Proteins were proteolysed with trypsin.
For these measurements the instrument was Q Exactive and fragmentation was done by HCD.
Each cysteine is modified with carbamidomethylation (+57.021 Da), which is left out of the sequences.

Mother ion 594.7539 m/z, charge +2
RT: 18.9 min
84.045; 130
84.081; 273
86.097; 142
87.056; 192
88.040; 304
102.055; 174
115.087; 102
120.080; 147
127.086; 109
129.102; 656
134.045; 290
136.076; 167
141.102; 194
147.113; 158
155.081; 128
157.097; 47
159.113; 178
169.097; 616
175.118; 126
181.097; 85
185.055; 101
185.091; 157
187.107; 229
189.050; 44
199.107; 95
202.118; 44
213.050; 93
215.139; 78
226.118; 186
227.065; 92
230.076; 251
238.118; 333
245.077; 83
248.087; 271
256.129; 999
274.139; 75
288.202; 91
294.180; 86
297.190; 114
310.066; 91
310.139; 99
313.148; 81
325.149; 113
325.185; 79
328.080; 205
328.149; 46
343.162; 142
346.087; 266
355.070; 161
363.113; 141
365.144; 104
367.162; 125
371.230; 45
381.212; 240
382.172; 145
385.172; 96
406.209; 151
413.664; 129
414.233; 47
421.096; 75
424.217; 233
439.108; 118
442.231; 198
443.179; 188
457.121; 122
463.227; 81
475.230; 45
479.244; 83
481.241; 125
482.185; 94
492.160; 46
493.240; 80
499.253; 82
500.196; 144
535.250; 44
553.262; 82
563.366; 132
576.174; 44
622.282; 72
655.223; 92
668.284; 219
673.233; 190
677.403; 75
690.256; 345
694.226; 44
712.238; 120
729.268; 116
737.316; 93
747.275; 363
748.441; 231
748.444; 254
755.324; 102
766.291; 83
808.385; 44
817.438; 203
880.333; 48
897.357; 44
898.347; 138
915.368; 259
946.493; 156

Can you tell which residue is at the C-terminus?
Aspartate, i.e. D.

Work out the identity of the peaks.
134.05 y1 +D, 248.09 y2 +N, 363.11 y3 +D, 492.16 y4 +E, 690.26 y6 +PT, 747.28 y7 +G, 915.37 y9 +PA, 187.11 b2 +VS, 274.14 b3 +S, 442.23 b5 +PA, 499.25 b6 +G, 230.08 y2-H2O, 346.09 y3-NH3, 576.17 y5-NH3, 673.23 y6-NH3, 729.27 y7-H2O, 897.36 y9-H2O, 898.35 y9-NH3, 169.10 b2-H2O, 256.13 b3-H2O, 424.22 b5-H2O, 481.24 b6-H2O, 808.39 b9-H2O, 159.11 a2, 414.23 a5, 226.12 int. PAG, 310.14 int. PTE-H2O, 313.15 int. SPAG, 328.15 int. PTE, 343.16 int. SSPA, 385.17 int. GPTE, 443.18 int. PTED, 553.26 int. PAGPTE, 84.05 imm E-H2O, 87.06 imm N, 88.04 imm D, 102.06 imm E

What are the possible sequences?
VSSPAGPTEDND, confident